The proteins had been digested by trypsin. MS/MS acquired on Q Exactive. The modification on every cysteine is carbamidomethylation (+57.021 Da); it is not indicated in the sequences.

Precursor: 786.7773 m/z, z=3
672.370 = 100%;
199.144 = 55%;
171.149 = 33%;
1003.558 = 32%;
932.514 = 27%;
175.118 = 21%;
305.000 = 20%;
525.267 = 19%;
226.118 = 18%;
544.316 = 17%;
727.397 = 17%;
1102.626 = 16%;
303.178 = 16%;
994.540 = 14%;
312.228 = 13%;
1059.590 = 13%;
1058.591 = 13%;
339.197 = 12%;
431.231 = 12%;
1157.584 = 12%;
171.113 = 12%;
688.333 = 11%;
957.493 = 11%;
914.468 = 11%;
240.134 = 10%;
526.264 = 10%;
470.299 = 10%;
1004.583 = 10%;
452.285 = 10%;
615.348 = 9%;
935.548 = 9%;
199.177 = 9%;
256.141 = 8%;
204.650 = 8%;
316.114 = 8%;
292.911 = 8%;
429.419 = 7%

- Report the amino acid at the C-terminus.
  R, arginine.

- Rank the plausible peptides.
  VVISAPQGLEYVVAFLGALQAGR
Estimated probability: 99%
Lower-ranked matches: none in contention

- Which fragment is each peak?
  - 672.370: y7
- 199.144: b2
- 171.149: a2
- 1003.558: y10
- 932.514: y9
- 175.118: y1
- 226.118: internal-PQ
- 544.316: y5
- 1102.626: y11
- 303.178: y3
- 994.540: b10
- 312.228: b3
- 431.231: y4
- 171.113: internal-GL
- 470.299: b5
- 452.285: b5-H2O
- 615.348: y6